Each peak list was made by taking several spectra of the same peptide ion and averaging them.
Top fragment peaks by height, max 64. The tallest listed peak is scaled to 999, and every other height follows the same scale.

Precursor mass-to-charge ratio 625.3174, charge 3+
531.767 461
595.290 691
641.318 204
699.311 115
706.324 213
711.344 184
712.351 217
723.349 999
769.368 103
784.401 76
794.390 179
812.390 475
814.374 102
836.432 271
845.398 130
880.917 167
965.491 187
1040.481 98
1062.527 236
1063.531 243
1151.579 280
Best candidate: IAGFHNATPELQFIC[+57.0215]R
Reliability: secure
Modified residues: carbamidomethylation on C15
Calculated mass: 1872.9305 Da
Bond coverage: 7 of 15
Fragment annotation: 723.349 (y5); 595.290 (y4); 812.390 (b8); 531.767 (y8^2); 1151.579 (b11); 836.432 (y6); 1063.531 (y8 13C); 1062.527 (y8); 706.324 (y5-NH3); 711.344 (b7); 794.390 (b8-H2O); 880.917 (y15^2); 845.398 (y14^2); 784.401 (a8)

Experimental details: Species of origin: Zea mays. Dissociation method: CID.